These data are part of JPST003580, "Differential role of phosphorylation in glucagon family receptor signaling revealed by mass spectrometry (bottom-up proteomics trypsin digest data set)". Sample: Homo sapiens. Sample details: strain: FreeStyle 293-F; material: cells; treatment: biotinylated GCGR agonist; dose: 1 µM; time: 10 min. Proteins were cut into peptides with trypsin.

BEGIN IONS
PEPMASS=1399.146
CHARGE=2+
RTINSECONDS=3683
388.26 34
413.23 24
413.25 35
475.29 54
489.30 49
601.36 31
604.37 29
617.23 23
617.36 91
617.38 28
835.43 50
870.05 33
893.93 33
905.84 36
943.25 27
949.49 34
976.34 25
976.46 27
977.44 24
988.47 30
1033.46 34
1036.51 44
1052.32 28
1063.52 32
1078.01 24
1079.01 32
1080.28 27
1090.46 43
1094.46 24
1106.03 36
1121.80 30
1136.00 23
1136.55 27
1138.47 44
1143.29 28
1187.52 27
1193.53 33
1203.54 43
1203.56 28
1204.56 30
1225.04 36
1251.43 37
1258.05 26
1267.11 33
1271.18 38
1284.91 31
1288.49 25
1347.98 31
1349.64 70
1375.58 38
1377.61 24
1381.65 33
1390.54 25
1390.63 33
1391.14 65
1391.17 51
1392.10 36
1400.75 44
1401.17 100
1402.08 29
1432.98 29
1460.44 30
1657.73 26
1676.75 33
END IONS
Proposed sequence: [Carbamidomethyl]-LLEDGEDFNLGDALDSSNSMQTIQK
Probability correct: 35%
Fragment matches: 617.36 = y5 | 1391.14 = parent-NH3(2+) 13C | 835.43 = y7 | 489.30 = y4 | 1036.51 = y9 | 1090.46 = b9 | 1375.58 = b12 | 413.25 = b3 | 1033.46 = y19-H2O(2+) | 388.26 = y3 | 949.49 = y8 | 1390.63 = parent-NH3(2+) | 1204.56 = b10 13C | 1203.56 = b10 | 976.46 = y18-NH3(2+) | 1657.73 = b15-NH3